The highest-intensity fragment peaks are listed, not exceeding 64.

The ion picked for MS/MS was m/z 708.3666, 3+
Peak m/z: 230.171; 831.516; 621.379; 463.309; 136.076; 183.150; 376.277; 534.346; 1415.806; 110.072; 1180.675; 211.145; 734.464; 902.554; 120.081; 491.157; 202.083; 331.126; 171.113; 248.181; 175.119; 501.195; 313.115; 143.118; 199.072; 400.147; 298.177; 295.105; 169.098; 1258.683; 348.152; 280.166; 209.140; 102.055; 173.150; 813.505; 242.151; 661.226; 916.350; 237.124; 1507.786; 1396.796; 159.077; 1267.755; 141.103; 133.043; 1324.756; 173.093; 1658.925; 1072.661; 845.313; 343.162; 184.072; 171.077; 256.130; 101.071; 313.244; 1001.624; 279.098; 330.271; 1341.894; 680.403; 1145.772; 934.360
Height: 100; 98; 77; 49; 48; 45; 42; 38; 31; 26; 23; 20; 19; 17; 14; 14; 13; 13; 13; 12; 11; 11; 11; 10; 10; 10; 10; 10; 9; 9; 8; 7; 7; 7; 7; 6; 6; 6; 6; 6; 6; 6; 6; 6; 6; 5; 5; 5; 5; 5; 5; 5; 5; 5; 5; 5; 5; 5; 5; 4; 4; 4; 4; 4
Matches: {"[+42.0106]-SSNC[+57.0215]TSTTAVAVAPLSASK[+229.1629]": "secure, 99%"}
Elemental formula: C85[13C]4H152N23[15N]O33S | Theoretical neutral mass: 2122.0779 Da | Precursor mass error: +0.0 ppm | Explained intensity: 68% | Backbone bonds with an ion: 11 of 18 | Source protein: Phosphatidylinositol 5-phosphate 4-kinase type-2 beta (PIP4K2B, P78356) | Location: 2-20
Fragment annotation: 102.06 a(1), 133.04 imm. C(cam), 141.10 int(AP-CO), 143.12 int(AV-CO), 159.08 int(SA), 169.10 int(AP), 171.11 int(AV), 173.09 int(TA), 183.15 int(PL-CO), 184.07 int(SN-H2O), 199.07 b(2)-H2O, 202.08 int(SN), 211.15 int(PL), 230.17 cleaved tag, 242.15 int(AVA), 280.17 int(PLS-H2O), 298.18 int(PLS), 313.12 b(3)-H2O, 331.13 b(3), 376.28 y(1), 463.31 y(2), 491.16 b(4), 534.35 y(3), 621.38 y(4), 661.23 b(6)-H2O, 734.46 y(5), 813.51 y(6)-H2O, 831.52 y(6), 902.55 y(7), 934.36 b(9)-H2O, 1001.62 y(8), 1072.66 y(9)

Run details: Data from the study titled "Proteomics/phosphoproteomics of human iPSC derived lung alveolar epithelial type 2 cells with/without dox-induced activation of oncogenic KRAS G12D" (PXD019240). Sampled organism(s): Homo sapiens. Conditions of this sample: strain: iPSC line with NKX2-1 GFP and SFTPC tdTomato reporters; material: iPSC-derived alveolar epithelial type 2 cells; genotype: doxycycline-inducible KRAS G12D in AAVS1; extract: whole proteome; tmt mix: doxycycline vs vehicle. For digestion, trypsin was used. Instrument used: Q Exactive HF-X. Note that fragments of known charge are reported as if singly charged.